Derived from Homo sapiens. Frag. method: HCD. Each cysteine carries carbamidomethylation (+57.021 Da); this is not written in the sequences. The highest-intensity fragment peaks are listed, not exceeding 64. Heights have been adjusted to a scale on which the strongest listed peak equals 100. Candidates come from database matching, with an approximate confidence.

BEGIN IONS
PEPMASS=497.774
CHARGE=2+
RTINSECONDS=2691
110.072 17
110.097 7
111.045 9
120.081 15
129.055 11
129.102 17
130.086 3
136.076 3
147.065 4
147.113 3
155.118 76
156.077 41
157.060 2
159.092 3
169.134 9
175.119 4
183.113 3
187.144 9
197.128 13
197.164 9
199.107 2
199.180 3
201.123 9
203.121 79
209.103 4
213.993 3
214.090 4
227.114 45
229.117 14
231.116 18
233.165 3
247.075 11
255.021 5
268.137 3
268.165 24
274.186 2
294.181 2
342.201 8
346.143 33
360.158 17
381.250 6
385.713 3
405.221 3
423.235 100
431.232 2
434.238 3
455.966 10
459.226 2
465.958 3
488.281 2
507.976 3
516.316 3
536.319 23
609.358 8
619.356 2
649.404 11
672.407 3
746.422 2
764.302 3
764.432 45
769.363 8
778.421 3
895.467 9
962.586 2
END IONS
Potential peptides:
1. VMDLLPVAH, 0.99
Modified residues: none; Molecular formula: C45H75N11O12S; Explained intensity: 67%; Backbone bonds with an ion: 7 of 8; From protein: Voltage-gated potassium channel subunit beta-3 (KCNAB3, O43448); Organism: Homo sapiens; Precursor neutral mass: 993.533 Da; Order not shown by the fragments: P6-V7
Matched peaks: imm H at 110.072; y1 at 156.077; internal PV-CO at 169.134; internal PV at 197.128; internal DL-CO at 201.123; a2 at 203.121; y2-H2O at 209.103; y2 at 227.114; internal DL at 229.117; b2 at 231.116; internal MD at 247.075; internal PVA at 268.165; internal DLL at 342.201; b3 at 346.143; internal MDL at 360.158; internal LPVA at 381.250; y4 at 423.235; a4 at 431.232; b4 at 459.226; y5 at 536.319; y6 at 649.404; y7-H2O at 746.422; y7 at 764.432; y8 at 895.467